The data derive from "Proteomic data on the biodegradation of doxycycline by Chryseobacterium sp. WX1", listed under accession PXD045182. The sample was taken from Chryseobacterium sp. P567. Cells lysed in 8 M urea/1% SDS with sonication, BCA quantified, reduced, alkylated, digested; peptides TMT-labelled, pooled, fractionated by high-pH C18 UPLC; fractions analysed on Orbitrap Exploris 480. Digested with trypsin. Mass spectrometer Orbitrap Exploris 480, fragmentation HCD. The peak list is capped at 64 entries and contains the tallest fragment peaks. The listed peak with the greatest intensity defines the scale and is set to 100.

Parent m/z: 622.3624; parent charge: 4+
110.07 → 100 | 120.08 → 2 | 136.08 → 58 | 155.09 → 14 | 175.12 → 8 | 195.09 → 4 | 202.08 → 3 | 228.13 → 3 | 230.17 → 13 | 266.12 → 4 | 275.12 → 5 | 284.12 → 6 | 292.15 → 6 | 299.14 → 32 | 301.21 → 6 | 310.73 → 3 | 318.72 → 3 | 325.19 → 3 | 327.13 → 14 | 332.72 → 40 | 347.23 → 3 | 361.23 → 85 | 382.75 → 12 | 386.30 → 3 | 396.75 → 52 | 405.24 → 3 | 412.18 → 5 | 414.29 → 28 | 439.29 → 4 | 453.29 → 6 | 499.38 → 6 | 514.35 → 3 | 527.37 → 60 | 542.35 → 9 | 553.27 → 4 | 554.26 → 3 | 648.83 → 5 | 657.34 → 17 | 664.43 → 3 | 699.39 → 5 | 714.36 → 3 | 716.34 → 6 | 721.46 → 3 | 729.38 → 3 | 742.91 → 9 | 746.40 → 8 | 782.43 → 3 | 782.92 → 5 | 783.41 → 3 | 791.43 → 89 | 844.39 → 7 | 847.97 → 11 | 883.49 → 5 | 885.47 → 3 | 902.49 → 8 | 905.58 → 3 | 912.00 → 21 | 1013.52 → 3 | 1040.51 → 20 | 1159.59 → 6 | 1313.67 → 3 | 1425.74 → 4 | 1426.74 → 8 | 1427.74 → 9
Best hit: (+229.16)-ALIHGALPSK(+229.16)PVQYYSQR
Probability: 99%
PTMs: a TMT 6/10/11-plex tag on the N-terminus and a TMT 6/10/11-plex tag on K10
Elemental formula: C109[13C]8H186N28[15N]2O29
Mass error: -0.2 ppm
Bond coverage: 14 of 17
Termini: one end was not made by the enzyme
Order taken from the database: P11-V12, Y15-Q17
Fragment ions:
110.07  immonium H
136.08  immonium Y
175.12  y1
195.09  int HG
228.13  int VQ
230.17  whole tag
266.12  int HGA
299.14  int YY-CO
301.21  b1
325.19  int PVQ
327.13  int YY
332.72  b4²⁺
361.23  b5²⁺
386.30  a2
396.75  b6²⁺
414.29  b2
453.29  b7²⁺
499.38  a3
527.37  b3
542.35  int PSK(+229.16)
553.27  y4
554.26  int VQYY
664.43  b4
699.39  y9²⁺
716.34  y5
721.46  b5
742.91  y10²⁺
782.43  y11-H2O²⁺
782.92  y11-NH3²⁺
791.43  y11²⁺
844.39  y6
847.97  y12²⁺
883.49  y13²⁺
905.58  b7
912.00  y14²⁺
1040.51  y8